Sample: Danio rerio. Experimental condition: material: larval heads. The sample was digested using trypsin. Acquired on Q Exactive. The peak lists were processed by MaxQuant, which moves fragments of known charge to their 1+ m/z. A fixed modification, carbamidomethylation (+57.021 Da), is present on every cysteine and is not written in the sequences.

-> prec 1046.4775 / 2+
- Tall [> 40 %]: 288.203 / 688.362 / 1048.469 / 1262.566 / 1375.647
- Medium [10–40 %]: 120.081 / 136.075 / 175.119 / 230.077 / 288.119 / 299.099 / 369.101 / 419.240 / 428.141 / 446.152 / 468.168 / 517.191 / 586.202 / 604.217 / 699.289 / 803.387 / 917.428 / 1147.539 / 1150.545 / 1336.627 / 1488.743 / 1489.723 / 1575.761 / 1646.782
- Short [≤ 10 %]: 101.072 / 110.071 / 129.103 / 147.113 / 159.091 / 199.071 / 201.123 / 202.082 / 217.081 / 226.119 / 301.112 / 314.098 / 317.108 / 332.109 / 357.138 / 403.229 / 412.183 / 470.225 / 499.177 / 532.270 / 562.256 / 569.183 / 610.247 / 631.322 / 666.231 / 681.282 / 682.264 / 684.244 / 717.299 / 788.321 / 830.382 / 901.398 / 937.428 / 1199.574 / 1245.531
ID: NDSEASLIDVMNDGVEDLR
Match probability: 99%
Molecular formula: C84H138N24O36S
Share of listed intensity explained: 75%
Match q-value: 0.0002
Taxon: Danio rerio
Peak identities: 175.119 y1, 288.203 y2, 403.229 y3, 532.270 y4, 688.362 y6, 803.387 y7, 917.428 y8, 1048.469 y9, 1147.539 y10, 1262.566 y11, 1375.647 y12, 1488.743 y13, 1575.761 y14, 1646.782 y15, 230.077 b2, 317.108 b3, 446.152 b4, 517.191 b5, 604.217 b6, 717.299 b7, 830.382 b8, 1245.531 y11-NH3, 299.099 b3-H2O, 428.141 b4-H2O, 499.177 b5-H2O, 586.202 b6-H2O, 699.289 b7-H2O, 202.082 a2, 199.071 internal SE-H2O, 201.123 internal SL, 217.081 internal SE, 288.119 internal SEA, 314.098 internal DSE-H2O, 332.109 internal DSE